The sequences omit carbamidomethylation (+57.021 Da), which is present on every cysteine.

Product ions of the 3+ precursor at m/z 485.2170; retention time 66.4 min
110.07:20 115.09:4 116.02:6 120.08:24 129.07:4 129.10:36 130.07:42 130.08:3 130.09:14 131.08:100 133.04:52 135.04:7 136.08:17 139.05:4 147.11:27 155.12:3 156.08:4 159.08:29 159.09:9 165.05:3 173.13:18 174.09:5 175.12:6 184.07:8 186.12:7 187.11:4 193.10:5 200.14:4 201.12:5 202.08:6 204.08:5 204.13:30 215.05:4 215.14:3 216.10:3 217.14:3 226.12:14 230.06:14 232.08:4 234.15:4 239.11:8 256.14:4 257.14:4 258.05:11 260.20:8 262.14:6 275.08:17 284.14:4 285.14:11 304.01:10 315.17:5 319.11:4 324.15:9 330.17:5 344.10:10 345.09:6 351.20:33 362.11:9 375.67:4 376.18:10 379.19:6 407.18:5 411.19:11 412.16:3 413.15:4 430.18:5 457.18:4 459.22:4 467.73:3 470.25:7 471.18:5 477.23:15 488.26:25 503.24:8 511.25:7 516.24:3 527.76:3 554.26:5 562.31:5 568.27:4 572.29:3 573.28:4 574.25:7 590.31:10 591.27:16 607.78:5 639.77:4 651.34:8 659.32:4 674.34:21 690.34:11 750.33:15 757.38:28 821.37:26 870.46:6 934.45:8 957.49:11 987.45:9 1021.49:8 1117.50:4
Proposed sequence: SACNSIM(ox)WHFGK [0.99]
Elemental formula: C63H92N18O18S2; Calculated monoisotopic mass: 1452.6278 Da; Precursor mass error: +0.9 ppm; Share of listed intensity explained: 55%; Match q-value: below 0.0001; Protein: Aconitate hydratase B (acnB, A0AAI8QH17); Position in protein: 250-261
Fragment annotation:
Imm-H: 110.07
Imm-F: 120.08
y1-H2O: 129.10
y1-NH3: 130.09
a2: 131.08
Imm-C(cam): 133.04
y1: 147.11
b2: 159.08
Imm-W: 159.09
y2-H2O: 186.12
y2-NH3: 187.11
y2: 204.13
int(NSI): 315.17
b3: 319.11
int(CNS-H2O): 344.10
y3: 351.20
int(CNS): 362.11
y6-CH4SO^2: 379.19
y6^2: 411.19
y7-NH3^2: 459.22
y7^2: 467.73
y4-H2O: 470.25
int(M(ox)WH): 471.18
y4: 488.26
y8^2: 511.25
y9^2: 568.27
y10-NH3^2: 639.77
y5: 674.34
y6-CH4SO: 757.38
y6: 821.37
y7-CH4SO: 870.46
y7: 934.45
y8-CH4SO: 957.49
y8: 1021.49

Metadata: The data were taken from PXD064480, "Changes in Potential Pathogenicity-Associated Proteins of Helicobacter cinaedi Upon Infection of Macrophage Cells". Organism: Helicobacter cinaedi CCUG 18818 = ATCC BAA-847. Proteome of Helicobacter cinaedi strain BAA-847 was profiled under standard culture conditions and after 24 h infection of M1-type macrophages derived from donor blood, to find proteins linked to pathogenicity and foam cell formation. Sample details: strain: ATCC BAA-847. The digesting enzyme was trypsin. The experiment used Q Exactive HF as its mass spectrometer.